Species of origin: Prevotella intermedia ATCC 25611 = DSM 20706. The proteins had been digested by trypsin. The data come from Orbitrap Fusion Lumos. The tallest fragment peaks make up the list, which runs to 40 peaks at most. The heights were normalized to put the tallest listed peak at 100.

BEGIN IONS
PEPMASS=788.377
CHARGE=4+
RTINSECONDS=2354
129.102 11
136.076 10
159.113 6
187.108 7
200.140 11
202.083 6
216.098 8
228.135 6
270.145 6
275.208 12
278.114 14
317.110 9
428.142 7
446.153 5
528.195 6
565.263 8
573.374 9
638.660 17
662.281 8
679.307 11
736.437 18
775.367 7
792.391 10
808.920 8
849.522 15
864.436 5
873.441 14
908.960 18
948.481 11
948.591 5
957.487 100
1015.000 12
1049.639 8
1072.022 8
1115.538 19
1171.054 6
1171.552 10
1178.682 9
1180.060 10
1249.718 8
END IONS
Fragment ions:
mz,ion
275.208,y2 +KK
573.374,y5 +NAL
736.437,y6 +Y
849.522,y7 +L
948.591,y8 +V
1049.639,y9 +T
1178.682,y10 +E
1249.718,y11 +A
808.920,y14++ +DDH
873.441,y15++ +E
908.960,y16++ +A
957.487,y17++ +P
638.660,y17+++
1015.000,y18++ +D
1072.022,y19++ +N
1115.538,y20++ +S
1180.060,y21++ +E
187.108,b2 +VS
565.263,b5 +TNY
679.307,b6 +N
792.391,b7 +I
129.102,y1-H2O
864.436,y15-H2O++
948.481,y17-H2O++
1171.054,y21-H2O++
1171.552,y21-NH3++
270.145,b3-H2O
662.281,b6-NH3
775.367,b7-NH3
159.113,a2
200.140,int. NI-CO
202.083,int. SN
216.098,int. TN
228.135,int. NI
278.114,int. NY
317.110,int. SND
446.153,int. ESND
528.195,int. PAEDD
136.076,imm Y
ID: VSTNYNIESNDPAEDDHAETVLYNALKK (very high)
Mods: none | Molecular formula: C135H208N36O51 | Monoisotopic mass: 3149.4789 Da | Share of listed intensity explained: 99% | Bonds covered: 19 of 27 | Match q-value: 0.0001 | Measured neutral mass: 3149.479 Da | Residues whose order the peaks leave open: V1-S2, T3-Y5, D15-H17, N24-L26